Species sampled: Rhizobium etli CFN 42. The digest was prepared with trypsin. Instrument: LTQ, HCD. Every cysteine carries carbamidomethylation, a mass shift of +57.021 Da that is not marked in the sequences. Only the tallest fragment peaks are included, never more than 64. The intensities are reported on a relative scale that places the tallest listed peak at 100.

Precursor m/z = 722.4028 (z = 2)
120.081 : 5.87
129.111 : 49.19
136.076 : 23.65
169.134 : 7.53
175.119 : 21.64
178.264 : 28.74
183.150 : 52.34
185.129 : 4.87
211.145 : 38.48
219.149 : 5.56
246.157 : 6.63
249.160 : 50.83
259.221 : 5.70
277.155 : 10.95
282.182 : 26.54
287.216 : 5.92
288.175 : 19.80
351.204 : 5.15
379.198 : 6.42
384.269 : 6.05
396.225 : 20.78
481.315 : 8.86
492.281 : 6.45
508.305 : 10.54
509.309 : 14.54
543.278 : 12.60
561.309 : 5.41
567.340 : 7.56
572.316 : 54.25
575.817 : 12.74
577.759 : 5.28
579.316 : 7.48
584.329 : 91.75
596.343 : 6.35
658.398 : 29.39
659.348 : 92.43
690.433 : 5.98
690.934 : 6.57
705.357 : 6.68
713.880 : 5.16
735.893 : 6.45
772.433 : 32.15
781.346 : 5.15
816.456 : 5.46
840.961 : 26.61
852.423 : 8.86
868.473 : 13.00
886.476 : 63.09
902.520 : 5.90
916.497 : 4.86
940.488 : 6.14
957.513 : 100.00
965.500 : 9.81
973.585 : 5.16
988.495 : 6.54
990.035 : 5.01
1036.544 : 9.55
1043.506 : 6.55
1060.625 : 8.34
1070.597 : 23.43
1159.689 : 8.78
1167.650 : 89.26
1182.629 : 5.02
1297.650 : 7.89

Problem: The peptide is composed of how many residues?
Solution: Residue count: 13.

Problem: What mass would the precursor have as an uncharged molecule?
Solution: It comes to 1442.791 Da, via (m/z − 1.00728) × 2.

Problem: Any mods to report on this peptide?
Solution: No modifications to list.

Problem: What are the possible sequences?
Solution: YIPLANLSPTQAR
Assignment confidence: confident, 99%

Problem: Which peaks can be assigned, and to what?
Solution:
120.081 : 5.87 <?>
129.111 : 49.19 <?>
136.076 : 23.65 <Imm-Y>
169.134 : 7.53 <?>
175.119 : 21.64 <y1>
178.264 : 28.74 <?>
183.150 : 52.34 <int IP-CO>
185.129 : 4.87 <int LA>
211.145 : 38.48 <int IP>
219.149 : 5.56 <?>
246.157 : 6.63 <y2>
249.160 : 50.83 <a2>
259.221 : 5.70 <?>
277.155 : 10.95 <b2>
282.182 : 26.54 <int PLA>
287.216 : 5.92 <?>
288.175 : 19.80 <?>
351.204 : 5.15 <?>
379.198 : 6.42 <?>
384.269 : 6.05 <?>
396.225 : 20.78 <int PLAN>
481.315 : 8.86 <?>
492.281 : 6.45 <?>
508.305 : 10.54 <?>
509.309 : 14.54 <int PLANL>
543.278 : 12.60 <?>
561.309 : 5.41 <?>
567.340 : 7.56 <?>
572.316 : 54.25 <y5>
575.817 : 12.74 <y11-NH3++>
577.759 : 5.28 <?>
579.316 : 7.48 <?>
584.329 : 91.75 <y11++>
596.343 : 6.35 <int PLANLS>
658.398 : 29.39 <?>
659.348 : 92.43 <y6>
690.433 : 5.98 <?>
690.934 : 6.57 <?>
705.357 : 6.68 <?>
713.880 : 5.16 <?>
735.893 : 6.45 <?>
772.433 : 32.15 <y7>
781.346 : 5.15 <?>
816.456 : 5.46 <?>
840.961 : 26.61 <?>
852.423 : 8.86 <?>
868.473 : 13.00 <y8-H2O>
886.476 : 63.09 <y8>
902.520 : 5.90 <?>
916.497 : 4.86 <?>
940.488 : 6.14 <y9-NH3>
957.513 : 100.00 <y9>
965.500 : 9.81 <?>
973.585 : 5.16 <?>
988.495 : 6.54 <?>
990.035 : 5.01 <?>
1036.544 : 9.55 <?>
1043.506 : 6.55 <?>
1060.625 : 8.34 <?>
1070.597 : 23.43 <b10>
1159.689 : 8.78 <?>
1167.650 : 89.26 <y11>
1182.629 : 5.02 <?>
1297.650 : 7.89 <?>

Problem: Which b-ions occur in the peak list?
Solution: b2 and b10.